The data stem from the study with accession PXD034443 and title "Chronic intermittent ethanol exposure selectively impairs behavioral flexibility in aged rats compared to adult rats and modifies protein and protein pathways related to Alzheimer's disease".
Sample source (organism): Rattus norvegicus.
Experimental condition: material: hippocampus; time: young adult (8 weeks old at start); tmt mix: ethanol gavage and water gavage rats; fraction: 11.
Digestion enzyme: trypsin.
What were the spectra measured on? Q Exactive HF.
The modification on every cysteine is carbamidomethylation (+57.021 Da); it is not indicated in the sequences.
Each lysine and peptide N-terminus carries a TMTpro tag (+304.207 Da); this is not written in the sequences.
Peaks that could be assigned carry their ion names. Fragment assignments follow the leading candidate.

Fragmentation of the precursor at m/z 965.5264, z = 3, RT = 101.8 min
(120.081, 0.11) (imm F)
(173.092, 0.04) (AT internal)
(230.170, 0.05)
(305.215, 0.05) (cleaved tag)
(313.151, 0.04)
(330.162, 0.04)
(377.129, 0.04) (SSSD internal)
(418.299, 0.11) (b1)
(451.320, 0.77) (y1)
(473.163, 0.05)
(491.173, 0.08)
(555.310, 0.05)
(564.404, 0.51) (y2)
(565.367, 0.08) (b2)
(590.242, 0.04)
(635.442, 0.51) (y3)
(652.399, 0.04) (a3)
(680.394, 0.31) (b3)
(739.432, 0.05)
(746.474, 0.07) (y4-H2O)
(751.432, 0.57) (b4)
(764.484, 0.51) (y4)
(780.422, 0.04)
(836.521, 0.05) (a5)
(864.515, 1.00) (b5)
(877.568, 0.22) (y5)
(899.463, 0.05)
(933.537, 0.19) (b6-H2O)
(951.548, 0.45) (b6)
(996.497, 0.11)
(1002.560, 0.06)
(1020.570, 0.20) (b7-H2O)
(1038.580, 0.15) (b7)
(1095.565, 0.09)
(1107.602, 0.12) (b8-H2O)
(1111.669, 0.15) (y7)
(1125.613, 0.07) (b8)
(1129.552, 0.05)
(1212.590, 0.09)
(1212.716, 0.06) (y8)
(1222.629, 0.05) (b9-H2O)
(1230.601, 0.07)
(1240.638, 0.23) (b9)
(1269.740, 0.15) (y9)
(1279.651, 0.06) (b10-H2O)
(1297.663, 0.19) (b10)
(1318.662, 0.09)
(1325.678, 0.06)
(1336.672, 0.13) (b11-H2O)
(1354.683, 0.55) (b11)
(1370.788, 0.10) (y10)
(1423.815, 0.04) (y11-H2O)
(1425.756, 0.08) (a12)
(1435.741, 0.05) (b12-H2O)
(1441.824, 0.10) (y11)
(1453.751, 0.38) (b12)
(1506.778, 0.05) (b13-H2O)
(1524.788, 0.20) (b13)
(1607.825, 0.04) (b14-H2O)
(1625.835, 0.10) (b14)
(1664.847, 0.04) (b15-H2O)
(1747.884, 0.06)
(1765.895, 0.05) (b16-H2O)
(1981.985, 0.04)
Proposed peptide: LFDALSSSDGGVATGTFSLEALK - near certain
Mods: only the fixed ones
Elemental formula: C117[13C]14H210N26[15N]4O42
Intensity explained: 88%
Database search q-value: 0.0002
From protein: MTOR-associated protein MEAK7 (Meak7, A0ABK0LQB5)
Stretches of unproven order: F17-S18